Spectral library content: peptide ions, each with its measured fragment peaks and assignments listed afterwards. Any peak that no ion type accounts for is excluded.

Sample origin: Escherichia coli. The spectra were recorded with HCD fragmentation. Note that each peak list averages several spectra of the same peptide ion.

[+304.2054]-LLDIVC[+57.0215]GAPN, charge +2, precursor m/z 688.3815
133.045, 33 "imm C(cam)";
133.062, 122 "y1";
141.103, 36 "internal AP-CO";
169.098, 33 "internal AP";
213.089, 171 "y2-NH3";
218.061, 29 "internal C[+57.0215]G";
230.115, 999 "y2";
289.099, 32 "internal C[+57.0215]GA";
305.213, 76 "intact tag";
390.301, 29 "a1";
418.297, 194 "b1";
531.383, 79 "b2";
646.411, 424 "b3";
731.500, 30 "a4";
759.497, 191 "b4";
858.567, 89 "b5";
1018.597, 31 "b6";
1075.618, 62 "b7";
1146.660, 35 "b8"
How sure: 99%

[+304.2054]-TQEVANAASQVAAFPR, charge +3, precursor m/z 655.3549
101.072, 384 "imm Q";
102.056, 349 "imm E";
158.094, 219 "y1-NH3";
175.120, 576 "y1";
255.147, 511 "y2-NH3";
272.173, 406 "y2";
305.212, 367 "intact tag";
406.261, 230 "b1";
419.244, 239 "y3";
534.322, 290 "b2";
660.389, 452 "y6";
663.364, 999 "b3";
762.433, 457 "b4";
788.449, 236 "y7";
833.470, 384 "b5";
875.481, 508 "y8";
947.517, 481 "b6";
1018.555, 222 "b7"
How sure: 99%